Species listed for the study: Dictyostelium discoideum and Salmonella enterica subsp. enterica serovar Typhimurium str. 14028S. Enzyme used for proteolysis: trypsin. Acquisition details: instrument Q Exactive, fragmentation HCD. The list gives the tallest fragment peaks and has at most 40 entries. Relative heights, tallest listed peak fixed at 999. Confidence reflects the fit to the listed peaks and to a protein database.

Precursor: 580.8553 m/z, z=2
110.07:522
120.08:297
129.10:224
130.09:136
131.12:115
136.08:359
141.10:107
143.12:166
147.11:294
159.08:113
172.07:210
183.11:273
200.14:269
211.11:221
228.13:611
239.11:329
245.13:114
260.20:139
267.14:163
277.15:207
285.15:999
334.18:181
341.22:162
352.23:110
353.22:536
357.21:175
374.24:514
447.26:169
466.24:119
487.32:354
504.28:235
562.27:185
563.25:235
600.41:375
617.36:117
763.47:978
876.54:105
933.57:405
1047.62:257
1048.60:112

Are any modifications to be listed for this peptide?
No reportable modification.

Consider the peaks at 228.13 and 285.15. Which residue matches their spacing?
The difference is 57.02, which corresponds to glycine (G), residue mass 57.02.

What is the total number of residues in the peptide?
It has 10 residues.

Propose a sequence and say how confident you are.
1) INGIYLINIK - almost certain

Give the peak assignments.
y1 = 147.11 | y2 = 260.20 | y3 = 374.24 | y4 = 487.32 | y5 = 600.41 | y6 = 763.47 | y7 = 876.54 | y8 = 933.57 | y9 = 1047.62 | b2 = 228.13 | b3 = 285.15 | y1-H2O = 129.10 | y1-NH3 = 130.09 | y3-NH3 = 357.21 | b2-NH3 = 211.11 | b3-H2O = 267.14 | a2 = 200.14 | int. NG = 172.07 | int. IY = 277.15 | int. GIY = 334.18 | int. LIN = 341.22 | int. GIYL = 447.26 | int. YLIN = 504.28 | immonium Y = 136.08

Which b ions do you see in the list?
b2 and b3.

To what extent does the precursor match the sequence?
Theoretical m/z = 580.8555, thus error = -0.4 ppm.

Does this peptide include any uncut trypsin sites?
Zero.

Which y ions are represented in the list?
y1, y2, y3, y4, y5, y6, y7, y8 and y9.